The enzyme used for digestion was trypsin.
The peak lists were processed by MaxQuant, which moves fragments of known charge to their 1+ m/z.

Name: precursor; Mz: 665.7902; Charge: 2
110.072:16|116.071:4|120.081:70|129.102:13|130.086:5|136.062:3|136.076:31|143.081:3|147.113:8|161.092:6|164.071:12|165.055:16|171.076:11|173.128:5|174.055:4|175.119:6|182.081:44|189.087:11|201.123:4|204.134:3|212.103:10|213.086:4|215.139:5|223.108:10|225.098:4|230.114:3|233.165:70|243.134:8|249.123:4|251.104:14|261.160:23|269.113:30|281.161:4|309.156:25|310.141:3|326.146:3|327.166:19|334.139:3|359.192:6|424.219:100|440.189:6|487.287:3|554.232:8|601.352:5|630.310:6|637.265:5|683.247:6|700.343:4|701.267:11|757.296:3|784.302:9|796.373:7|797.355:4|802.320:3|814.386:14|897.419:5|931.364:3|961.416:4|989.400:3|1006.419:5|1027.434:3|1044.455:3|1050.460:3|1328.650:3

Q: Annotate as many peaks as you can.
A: immonium H at 110.072, immonium F at 120.081, immonium Y at 136.076, internal TS-CO at 161.092, y1-H2O+ at 164.071, internal TS-H2O at 171.076, y1+ at 182.081, internal TS at 189.087, internal SH at 225.098, a2+ at 233.165, internal FT at 249.123, y2-H2O+ at 251.104, b2+ at 261.160, y2+ at 269.113, internal TSH at 326.146, internal TSHN at 440.189, b6+ at 700.343, b7-H2O+ at 796.373, b7-NH3+ at 797.355, b7+ at 814.386, b8-CH4SO+ at 897.419, b8+ at 961.416, y9-CH4SO+ at 1006.419, b9-H2O+ at 1044.455

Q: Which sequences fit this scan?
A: LFTSHNNM(+15.99)TSY (confident, 99%)